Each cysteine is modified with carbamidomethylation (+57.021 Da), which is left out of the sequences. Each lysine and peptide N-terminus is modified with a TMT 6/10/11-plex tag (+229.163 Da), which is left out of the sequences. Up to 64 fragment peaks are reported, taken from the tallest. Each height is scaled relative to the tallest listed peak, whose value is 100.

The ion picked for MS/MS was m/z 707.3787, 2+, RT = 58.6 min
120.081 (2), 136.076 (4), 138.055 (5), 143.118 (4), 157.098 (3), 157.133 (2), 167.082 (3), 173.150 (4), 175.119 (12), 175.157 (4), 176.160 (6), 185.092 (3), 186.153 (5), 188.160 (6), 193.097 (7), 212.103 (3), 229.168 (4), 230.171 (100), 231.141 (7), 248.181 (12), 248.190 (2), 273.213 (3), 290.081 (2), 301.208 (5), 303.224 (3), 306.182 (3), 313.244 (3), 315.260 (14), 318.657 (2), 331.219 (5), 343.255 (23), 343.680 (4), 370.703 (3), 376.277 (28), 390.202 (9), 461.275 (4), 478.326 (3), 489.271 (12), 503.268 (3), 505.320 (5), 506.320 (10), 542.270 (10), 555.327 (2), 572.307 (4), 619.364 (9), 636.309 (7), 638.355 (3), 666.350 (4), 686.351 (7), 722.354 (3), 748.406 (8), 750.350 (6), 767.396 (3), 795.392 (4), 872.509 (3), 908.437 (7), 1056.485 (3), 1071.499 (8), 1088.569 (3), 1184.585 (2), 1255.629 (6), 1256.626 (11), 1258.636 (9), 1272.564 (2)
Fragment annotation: 376.28: y1; 505.32: y2; 619.36: y3; 748.41: y4; 908.44: y5; 1071.50: y6; 343.26: b1; 506.32: b2; 666.35: b3; 795.39: b4; 315.26: a1; 478.33: a2; 638.36: a3; 767.40: a4; 136.08: immonium Y; 230.17: tag ion
Leading candidate: LYCENEK (confidence 99%)
Elemental formula: C56[13C]8H102N12[15N]2O19S
Theoretical neutral mass: 1412.7375 Da
Error: +3.7 ppm
Protein: Isoleucine--tRNA ligase, mitochondrial (Iars2, Q8BIJ6)
Species: Mus musculus
Probable co-eluting peptide: CVM[Oxidation]NVPSLCGTDHTER, charge 3, m/z 707.66; its peaks: 175.12: y1; 489.27: b2; 542.27: y4; 636.31: b3; 750.35: b4; 1272.56: y11

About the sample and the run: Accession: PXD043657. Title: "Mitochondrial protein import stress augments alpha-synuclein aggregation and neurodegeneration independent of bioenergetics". Biological source: Mus musculus. Experimental condition: material: spinal cord, Triton X-100 insoluble fraction; extract: 0.5% Triton X-100 insoluble fraction. The sample was digested using trypsin. The data come from Orbitrap Fusion Lumos.